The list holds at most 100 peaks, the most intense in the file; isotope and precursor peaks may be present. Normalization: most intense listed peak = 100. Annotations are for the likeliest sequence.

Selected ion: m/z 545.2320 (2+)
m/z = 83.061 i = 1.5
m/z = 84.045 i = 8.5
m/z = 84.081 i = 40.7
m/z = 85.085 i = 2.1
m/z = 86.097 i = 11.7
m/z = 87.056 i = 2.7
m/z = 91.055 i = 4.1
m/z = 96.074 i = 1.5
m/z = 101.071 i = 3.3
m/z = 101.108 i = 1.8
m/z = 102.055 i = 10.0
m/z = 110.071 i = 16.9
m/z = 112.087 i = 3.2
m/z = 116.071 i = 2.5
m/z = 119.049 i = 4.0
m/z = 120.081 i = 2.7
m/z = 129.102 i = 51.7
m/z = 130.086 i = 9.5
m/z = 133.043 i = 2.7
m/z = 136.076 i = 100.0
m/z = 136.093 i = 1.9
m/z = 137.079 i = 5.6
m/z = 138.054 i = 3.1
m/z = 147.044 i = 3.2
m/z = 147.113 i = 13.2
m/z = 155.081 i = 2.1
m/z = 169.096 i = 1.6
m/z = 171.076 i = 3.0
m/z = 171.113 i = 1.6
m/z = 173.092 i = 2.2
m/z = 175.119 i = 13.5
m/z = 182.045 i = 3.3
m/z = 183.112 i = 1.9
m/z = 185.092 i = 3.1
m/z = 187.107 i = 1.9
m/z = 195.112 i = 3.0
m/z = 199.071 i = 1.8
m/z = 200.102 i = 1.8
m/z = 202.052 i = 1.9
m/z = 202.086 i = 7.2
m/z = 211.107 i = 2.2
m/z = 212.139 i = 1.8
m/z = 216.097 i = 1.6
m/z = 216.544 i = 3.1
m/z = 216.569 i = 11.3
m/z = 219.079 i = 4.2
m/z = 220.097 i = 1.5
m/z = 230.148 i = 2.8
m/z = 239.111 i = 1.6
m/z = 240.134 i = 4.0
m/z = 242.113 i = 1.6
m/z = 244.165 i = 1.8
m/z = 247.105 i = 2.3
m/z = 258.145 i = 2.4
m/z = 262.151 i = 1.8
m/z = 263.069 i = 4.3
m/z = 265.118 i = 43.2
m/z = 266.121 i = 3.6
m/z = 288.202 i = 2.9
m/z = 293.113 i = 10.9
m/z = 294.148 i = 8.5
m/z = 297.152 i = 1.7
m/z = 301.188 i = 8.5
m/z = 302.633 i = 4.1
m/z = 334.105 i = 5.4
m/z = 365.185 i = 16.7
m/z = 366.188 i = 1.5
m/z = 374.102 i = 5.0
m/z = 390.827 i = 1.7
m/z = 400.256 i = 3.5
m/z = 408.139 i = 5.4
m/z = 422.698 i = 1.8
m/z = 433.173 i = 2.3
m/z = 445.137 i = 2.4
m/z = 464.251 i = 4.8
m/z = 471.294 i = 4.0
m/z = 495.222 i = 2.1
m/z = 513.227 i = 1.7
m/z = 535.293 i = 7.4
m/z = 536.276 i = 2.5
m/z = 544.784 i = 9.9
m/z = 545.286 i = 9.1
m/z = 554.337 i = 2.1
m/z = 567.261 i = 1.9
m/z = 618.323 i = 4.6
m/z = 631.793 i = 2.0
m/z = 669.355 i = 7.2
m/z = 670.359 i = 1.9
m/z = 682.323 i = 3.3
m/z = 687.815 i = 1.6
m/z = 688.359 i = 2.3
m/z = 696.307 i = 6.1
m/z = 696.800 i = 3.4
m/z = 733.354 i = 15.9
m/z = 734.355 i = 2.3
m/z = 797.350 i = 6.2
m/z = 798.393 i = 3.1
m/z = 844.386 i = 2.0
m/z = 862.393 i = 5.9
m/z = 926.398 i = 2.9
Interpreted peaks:
84.045: E-H2O immonium
84.081: K-NH3 immonium
85.085: K-NH3 immonium iso1
101.108: K immonium
102.055: E immonium
129.102: y1-H2O
130.086: y1-NH3
136.076: Y immonium
137.079: Y immonium iso1
147.113: y1
230.148: y2-CH4SO
265.118: a2
266.121: a2 iso1
293.113: b2
294.148: y2
301.188: y3-CH4SO
334.105: int. DM(+15.99)A
365.185: y3
366.188: y3 iso1
400.256: y4-CH4SO
408.139: b3
433.173: int. DM(+15.99)AV
464.251: y4
471.294: y5-CH4SO
535.293: y5
618.323: y6-CH4SO
682.323: y6
733.354: y7-CH4SO
734.355: y7-CH4SO iso1
797.350: y7
862.393: y8-CH4SO
926.398: y8
Putative IDs:
#1 YEDM(+15.99)AVAM(+15.99)K	confident
Elemental formula: C45H72N10O17S2 | Theoretical neutral mass: 1088.4518 Da | Error: -2.2 ppm | Explained intensity: 63% | Cleavages seen: 8 of 8 | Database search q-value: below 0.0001

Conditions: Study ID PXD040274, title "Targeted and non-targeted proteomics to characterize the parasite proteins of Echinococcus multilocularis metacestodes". The material is from Echinococcus multilocularis. The study characterises the proteome of in vitro grown Echinococcus multilocularis metacestodes, comparing vesicle tissue, vesicle fluid and conditioned culture medium, plus vesicle fluid from infected mice, and uses targeted proteomics to follow uptake of HA-tagged antigen B subunits. The sample: material: metacestode vesicle tissue; method: nanoLC C18, Q Exactive, data-dependent label-free. Proteolysis was carried out with trypsin. Frag. method: HCD.